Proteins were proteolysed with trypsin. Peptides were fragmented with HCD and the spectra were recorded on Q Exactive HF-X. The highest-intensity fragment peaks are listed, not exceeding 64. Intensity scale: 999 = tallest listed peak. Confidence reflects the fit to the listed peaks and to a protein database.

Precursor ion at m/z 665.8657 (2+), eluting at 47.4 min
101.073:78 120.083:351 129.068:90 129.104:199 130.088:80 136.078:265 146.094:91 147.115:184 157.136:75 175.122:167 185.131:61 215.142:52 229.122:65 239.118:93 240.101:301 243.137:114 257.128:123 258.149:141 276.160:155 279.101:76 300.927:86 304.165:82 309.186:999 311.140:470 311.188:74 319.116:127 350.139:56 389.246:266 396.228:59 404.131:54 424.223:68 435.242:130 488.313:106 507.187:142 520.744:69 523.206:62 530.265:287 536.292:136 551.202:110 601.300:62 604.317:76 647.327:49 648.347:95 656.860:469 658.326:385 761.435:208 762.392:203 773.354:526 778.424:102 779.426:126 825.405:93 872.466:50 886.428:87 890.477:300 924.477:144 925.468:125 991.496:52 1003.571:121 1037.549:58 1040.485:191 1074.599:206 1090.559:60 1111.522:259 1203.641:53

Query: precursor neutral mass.
Computed: 1329.717 Da. Method: (m/z − 1.00728) × 2.

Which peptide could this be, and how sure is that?
QQALEC[Carbamidomethyl]LVIEK
Confidence in the match: confident

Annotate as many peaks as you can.
101.073 is a1+; 129.104 is y1-H2O+; 130.088 is y1-NH3+; 147.115 is y1+; 239.118 is b2-H2O+; 240.101 is b2-NH3+; 257.128 is b2+; 258.149 is y2-H2O+; 276.160 is y2+; 311.140 is b3-NH3+; 389.246 is y3+; 424.223 is b4-NH3+; 488.313 is y4+; 656.860 is prec-H2O++; 761.435 is y6+; 825.405 is b7-H2O+; 872.466 is y7-H2O+; 890.477 is y7+; 924.477 is b8-H2O+; 925.468 is b8-NH3+; 1003.571 is y8+; 1074.599 is y9+
Likely interfering peptide: KGFAEASAYDAIDGAPEER [z=3] - 175.122 is y1+; 304.165 is y2+; 530.265 is y4+; 601.300 is y5+; 604.317 is b6+; 658.326 is y6+; 762.392 is b8+; 773.354 is y7+; 1040.485 is b10+; 1111.522 is b11+